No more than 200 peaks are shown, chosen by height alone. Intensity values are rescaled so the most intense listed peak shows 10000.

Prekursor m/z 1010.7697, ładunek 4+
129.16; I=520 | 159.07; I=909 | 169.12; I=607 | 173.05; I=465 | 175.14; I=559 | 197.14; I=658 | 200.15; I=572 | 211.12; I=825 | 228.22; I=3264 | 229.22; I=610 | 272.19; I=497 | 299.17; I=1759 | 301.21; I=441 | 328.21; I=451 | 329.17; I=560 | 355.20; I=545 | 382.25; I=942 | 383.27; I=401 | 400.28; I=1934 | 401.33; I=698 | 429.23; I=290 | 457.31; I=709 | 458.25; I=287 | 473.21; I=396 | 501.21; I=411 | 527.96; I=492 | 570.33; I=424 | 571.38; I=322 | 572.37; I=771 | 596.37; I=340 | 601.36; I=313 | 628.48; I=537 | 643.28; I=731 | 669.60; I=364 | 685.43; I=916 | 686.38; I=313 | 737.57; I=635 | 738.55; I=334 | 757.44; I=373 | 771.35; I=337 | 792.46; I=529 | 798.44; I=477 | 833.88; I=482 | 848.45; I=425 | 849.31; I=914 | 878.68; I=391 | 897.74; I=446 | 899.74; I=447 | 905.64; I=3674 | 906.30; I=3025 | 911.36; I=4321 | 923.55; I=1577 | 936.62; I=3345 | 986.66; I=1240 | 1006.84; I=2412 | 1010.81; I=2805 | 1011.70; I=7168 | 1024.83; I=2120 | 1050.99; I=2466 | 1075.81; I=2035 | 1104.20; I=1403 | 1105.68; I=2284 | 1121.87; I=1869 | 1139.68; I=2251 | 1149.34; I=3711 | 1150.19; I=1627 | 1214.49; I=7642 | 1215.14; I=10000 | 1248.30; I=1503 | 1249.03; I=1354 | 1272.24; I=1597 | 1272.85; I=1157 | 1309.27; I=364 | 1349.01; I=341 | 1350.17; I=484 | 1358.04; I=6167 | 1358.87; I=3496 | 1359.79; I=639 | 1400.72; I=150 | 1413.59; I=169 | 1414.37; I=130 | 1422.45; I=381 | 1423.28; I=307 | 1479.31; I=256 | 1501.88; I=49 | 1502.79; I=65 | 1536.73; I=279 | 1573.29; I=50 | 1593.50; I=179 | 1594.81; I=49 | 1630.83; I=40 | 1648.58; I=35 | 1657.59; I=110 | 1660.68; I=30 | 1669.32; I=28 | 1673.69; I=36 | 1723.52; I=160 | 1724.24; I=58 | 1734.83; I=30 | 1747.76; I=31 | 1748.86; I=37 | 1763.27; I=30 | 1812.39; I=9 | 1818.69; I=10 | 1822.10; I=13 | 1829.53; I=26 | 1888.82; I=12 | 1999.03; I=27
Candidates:
1. VQATPVMELDLEPQDYDLDISRELSKPEKVSIPER (probable)
Elemental formula: C176H287N45O61S; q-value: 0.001; Order taken from the database: V1-Q2, P5-V6, M7-L9, Q14-K26, P27-V30, S31-E34
Ion assignments: [(175.14, "y1"), (200.15, "a2"), (211.12, "b2-NH3"), (228.22, "b2"), (299.17, "b3"), (301.21, "y5²⁺"), (382.25, "b4-H2O"), (400.28, "b4"), (527.96, "y9²⁺"), (596.37, "b6"), (601.36, "y5"), (905.64, "y23³⁺"), (986.66, "y25³⁺"), (1024.83, "y26³⁺"), (1105.68, "y28³⁺ or y19²⁺"), (1149.34, "y29³⁺"), (1248.30, "y32³⁺"), (1309.27, "y22²⁺"), (1358.04, "y23²⁺"), (1422.45, "y24²⁺")]

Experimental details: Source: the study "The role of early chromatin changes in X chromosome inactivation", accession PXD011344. Sample source (organism): Mus musculus. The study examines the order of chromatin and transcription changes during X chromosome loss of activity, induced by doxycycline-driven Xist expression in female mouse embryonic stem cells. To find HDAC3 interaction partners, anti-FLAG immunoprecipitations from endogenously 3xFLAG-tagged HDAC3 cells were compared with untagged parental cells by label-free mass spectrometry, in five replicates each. Experimental condition: strain: TX1072 female embryonic stem cell line or derived clone; material: embryonic stem cell nuclear extract; extract: anti-FLAG immunoprecipitation, on-bead digest. The digest was prepared with trypsin. Spectra were recorded on Orbitrap Fusion using HCD fragmentation. Fragment m/z values are accurate only to about 0.5.